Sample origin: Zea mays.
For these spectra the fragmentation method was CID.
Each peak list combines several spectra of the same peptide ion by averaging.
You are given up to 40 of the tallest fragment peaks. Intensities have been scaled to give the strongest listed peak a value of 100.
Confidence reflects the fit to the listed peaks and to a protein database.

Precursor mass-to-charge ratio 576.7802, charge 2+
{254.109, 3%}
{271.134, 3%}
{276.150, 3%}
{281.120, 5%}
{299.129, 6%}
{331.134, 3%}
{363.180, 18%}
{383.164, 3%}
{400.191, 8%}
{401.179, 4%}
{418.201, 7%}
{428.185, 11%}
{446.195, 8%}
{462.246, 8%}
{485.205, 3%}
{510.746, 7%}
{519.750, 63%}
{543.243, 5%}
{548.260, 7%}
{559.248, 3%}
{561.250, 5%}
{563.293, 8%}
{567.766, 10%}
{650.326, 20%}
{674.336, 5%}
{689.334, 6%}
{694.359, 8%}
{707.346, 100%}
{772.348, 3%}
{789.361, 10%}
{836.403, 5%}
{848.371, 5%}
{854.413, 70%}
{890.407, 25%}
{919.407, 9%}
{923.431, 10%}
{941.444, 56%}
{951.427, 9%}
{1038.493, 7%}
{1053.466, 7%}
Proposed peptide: GGPSFGSTVSEK (high, 99%)
Order not fixed by the main ion series: E11-K12
Fragment annotation: 271.134 a4, 276.150 y2, 281.120 b4-H2O, 299.129 b4, 363.180 y3, 418.201 a5, 428.185 b5-H2O, 446.195 b5, 462.246 y4, 485.205 b6-H2O, 510.746 y10-H2O^2, 519.750 y10^2, 548.260 y11^2, 563.293 y5, 567.766 p-H2O^2, 650.326 y6, 689.334 y7-H2O, 707.346 y7, 772.348 b9-H2O, 836.403 y8-H2O, 854.413 y8, 923.431 y9-H2O, 941.444 y9, 1038.493 y10